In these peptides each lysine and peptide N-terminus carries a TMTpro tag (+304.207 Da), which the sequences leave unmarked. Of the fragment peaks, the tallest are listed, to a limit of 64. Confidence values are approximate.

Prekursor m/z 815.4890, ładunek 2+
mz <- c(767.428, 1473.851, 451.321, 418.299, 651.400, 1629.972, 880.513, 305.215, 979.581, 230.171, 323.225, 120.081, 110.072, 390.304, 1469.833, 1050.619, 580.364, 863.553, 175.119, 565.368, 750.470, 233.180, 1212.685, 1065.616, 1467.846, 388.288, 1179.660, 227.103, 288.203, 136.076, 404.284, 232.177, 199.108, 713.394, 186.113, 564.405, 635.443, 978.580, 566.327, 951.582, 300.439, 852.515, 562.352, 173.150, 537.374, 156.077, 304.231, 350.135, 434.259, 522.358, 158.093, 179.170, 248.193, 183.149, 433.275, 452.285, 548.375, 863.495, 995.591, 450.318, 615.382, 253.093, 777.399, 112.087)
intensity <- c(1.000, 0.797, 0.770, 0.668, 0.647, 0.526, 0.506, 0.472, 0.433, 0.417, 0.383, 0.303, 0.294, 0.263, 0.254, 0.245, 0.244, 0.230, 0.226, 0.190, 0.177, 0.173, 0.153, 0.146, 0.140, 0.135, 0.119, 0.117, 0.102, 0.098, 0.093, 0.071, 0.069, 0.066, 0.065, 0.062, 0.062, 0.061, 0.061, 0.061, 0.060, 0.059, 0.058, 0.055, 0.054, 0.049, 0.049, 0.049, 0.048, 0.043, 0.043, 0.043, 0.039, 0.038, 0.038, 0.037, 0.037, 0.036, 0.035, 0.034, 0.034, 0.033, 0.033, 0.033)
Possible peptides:
1. LFSDLVAEK | 99%
Modified residues: only the fixed ones
Molecular formula: C63[13C]14H126N12[15N]4O21
Calculated mass: 1628.9635 Da
Bond coverage: 8 of 8
Observed mass: 1628.963 Da
Cleavage: one end was not made by the enzyme
Residues the ladder does not order: none
Peak identities:
120.08	immonium F
305.22	cleaved tag
350.14	internal FSD
390.30	a1
418.30	b1
451.32	y1
537.37	a2
562.35	y2-H2O
565.37	b2
580.36	y2
651.40	y3
750.47	y4
767.43	b4
852.52	a5
863.55	y5
880.51	b5
951.58	a6
978.58	y6
979.58	b6
1050.62	b7
1065.62	y7
1179.66	b8
1212.69	y8
1629.97	parent

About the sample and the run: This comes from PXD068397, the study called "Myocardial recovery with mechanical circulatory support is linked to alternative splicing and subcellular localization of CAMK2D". The biological source of the sample is Homo sapiens. The protease used was trypsin. MS/MS acquired on Q Exactive HF-X. These are deconvoluted peaks, so an ion of higher charge, the precursor included, can appear at its 1+ m/z.